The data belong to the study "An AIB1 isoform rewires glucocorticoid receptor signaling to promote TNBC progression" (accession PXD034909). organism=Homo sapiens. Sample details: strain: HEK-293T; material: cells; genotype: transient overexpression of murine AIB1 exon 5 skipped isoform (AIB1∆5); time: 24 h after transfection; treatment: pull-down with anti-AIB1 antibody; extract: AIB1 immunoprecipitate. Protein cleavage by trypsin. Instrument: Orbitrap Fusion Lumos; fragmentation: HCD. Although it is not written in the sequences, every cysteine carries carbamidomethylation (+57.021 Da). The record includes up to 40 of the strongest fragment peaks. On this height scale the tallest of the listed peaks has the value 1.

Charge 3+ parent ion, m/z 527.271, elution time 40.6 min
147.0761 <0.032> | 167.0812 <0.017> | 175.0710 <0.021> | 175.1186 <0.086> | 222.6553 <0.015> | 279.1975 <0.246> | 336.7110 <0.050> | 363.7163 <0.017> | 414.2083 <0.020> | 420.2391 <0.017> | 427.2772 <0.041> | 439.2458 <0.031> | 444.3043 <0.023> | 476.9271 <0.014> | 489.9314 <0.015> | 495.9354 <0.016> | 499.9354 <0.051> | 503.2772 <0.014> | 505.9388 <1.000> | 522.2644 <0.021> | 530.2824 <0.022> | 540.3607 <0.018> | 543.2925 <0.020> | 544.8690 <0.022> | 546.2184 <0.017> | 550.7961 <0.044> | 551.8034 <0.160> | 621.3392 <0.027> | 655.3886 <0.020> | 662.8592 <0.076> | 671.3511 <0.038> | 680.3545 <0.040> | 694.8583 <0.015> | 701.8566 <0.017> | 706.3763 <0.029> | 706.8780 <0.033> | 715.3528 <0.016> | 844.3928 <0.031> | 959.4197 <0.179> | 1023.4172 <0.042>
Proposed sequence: SSM(ox)RPGFEDIIRR, secure, 99%
Monoisotopic mass: 1578.7937 Da
Share of listed intensity explained: 81%
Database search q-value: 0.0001
Source protein: Nuclear receptor coactivator 3 (NCOA3, Q9Y6Q9)
Residues: 287-299
Organism: Homo sapiens
Precursor neutral mass: 1578.791 Da
Order not fixed by the main ion series: G6-E8, I11-R12
Labelled peaks: [(175.1186, "y1"), (444.3043, "y3"), (222.6553, "y3²⁺"), (279.1975, "y4²⁺"), (336.7110, "y5²⁺"), (503.2772, "y8²⁺"), (551.8034, "y9²⁺"), (420.2391, "y10³⁺"), (175.0710, "b2"), (1023.4172, "b9"), (427.2772, "y3-NH3"), (540.3607, "y4-NH3"), (655.3886, "y5-NH3"), (543.2925, "y9-NH3²⁺"), (621.3392, "y10-NH3²⁺"), (694.8583, "y11-NH3²⁺"), (414.2083, "b4-CH4SO"), (715.3528, "b7-CH4SO"), (844.3928, "b8-CH4SO"), (959.4197, "b9-CH4SO"), (147.0761, "a2"), (505.9388, "prec-CH4SO³⁺"), (546.2184, "internal-PGFED")]